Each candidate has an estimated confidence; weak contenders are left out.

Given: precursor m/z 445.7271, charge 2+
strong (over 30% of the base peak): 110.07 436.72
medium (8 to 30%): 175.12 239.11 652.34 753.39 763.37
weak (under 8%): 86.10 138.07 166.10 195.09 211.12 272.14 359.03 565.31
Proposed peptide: HTSYLNR
How sure: 0.99
PTMs: none | Theoretical neutral mass: 889.4406 Da | Intensity explained: 92% | Cleavages seen: 4 of 6 | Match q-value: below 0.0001 | Protein: Chromosomal replication initiator protein DnaA (dnaA, P0A116) | Measured neutral mass: 889.440 Da | Stretches of unproven order: Y4-N6
Ions assigned: immonium L/I (86.10) | immonium H (110.07) | y1 (175.12) | a2 (211.12) | b2 (239.11) | y2-NH3 (272.14) | prec-H2O(2+) (436.72) | y4 (565.31) | y5 (652.34) | y6 (753.39)

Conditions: The sample analysed here came from Pseudomonas putida KT2440. Digestion of the proteins employed trypsin. Spectrometer: LTQ Orbitrap XL.